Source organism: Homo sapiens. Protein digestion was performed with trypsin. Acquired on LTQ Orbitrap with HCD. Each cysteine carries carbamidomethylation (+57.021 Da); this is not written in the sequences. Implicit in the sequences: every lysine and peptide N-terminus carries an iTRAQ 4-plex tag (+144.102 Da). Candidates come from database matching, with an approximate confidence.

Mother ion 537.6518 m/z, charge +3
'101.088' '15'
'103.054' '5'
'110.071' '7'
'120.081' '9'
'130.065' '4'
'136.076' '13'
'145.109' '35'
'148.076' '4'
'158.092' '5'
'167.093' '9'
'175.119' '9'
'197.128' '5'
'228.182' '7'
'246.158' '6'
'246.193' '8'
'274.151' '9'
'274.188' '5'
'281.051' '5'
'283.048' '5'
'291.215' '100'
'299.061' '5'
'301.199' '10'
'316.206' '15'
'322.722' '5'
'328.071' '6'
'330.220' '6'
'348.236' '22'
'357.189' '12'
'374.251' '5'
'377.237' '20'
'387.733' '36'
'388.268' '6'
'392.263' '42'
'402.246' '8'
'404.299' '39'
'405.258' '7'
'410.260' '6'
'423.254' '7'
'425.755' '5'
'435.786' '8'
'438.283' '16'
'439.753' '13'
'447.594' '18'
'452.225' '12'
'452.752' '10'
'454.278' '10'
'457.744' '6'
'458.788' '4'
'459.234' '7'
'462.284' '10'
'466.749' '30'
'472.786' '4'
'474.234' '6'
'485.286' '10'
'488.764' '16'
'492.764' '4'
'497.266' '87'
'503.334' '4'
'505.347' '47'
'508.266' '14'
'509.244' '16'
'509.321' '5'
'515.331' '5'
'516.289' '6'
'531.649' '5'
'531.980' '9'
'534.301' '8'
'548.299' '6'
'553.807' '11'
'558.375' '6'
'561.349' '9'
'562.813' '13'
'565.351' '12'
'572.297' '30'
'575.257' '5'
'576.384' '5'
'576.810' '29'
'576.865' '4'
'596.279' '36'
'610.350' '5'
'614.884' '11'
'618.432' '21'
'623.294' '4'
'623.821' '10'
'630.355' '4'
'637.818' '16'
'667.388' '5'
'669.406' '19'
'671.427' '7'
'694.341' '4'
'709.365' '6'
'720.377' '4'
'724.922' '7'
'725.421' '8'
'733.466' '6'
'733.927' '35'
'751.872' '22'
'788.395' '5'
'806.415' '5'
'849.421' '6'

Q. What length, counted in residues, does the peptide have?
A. The peptide has 10 residues.

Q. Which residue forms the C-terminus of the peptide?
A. It is lysine (K).

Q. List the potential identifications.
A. EGQFKDIITK (0.99)

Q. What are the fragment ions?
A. 120.081: imm(F), 145.109: whole tag, 246.158: a1, 274.151: b1, 274.188: y1-NH3, 291.215: y1, 374.251: y2-H2O, 392.263: y2, 439.753: b5²⁺, 459.234: b3, 497.266: b6²⁺, 503.334: y6²⁺, 505.347: y3, 531.649: precursor-H2O³⁺, 531.980: precursor-NH3³⁺, 553.807: b7²⁺, 576.865: y7²⁺, 610.350: b8²⁺, 618.432: y4, 669.406: y9²⁺, 733.466: y5